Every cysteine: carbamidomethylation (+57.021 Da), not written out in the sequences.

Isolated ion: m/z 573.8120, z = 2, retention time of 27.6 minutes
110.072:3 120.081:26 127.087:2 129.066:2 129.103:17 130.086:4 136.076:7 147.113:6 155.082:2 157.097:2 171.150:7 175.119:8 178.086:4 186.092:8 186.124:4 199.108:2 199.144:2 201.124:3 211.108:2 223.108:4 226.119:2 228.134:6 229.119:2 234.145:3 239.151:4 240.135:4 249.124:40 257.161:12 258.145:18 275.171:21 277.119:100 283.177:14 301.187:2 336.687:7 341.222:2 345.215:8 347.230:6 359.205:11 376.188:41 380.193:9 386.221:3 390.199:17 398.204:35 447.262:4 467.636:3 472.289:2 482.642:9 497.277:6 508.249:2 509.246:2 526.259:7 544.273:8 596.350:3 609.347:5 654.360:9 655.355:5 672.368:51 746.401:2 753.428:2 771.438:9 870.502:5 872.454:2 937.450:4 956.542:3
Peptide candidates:
- FEVVPGKN(deam)QK | 0.99
Monoisotopic mass: 1145.6081 Da
Mass error: +1.2 ppm
Intensity explained: 74%
Bond coverage: 6 of 9
Protein's organism: Homo sapiens
Neutral mass: 1145.609 Da
Residues the ladder does not order: F1-E2, P5-K7
Explained peaks:
120.081  imm(F)
127.087  internal PG-CO
129.103  y1-H2O
130.086  y1-NH3
147.113  y1
155.082  internal PG
171.150  internal VV-CO
186.124  internal GK
199.144  internal VV
201.124  internal EV-CO
211.108  internal EV-H2O
229.119  internal EV
249.124  a2
257.161  y2-H2O
258.145  y2-NH3
275.171  y2
277.119  b2
283.177  internal PGK
336.687  y6++
376.188  b3
386.221  y7++
390.199  y3
398.204  internal PGKN(deam)
526.259  internal PGKN(deam)Q
672.368  y6
771.438  y7
870.502  y8
872.454  b8

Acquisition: Sample from Homo sapiens. The peptides come from proteins digested with trypsin. Fragmented using HCD.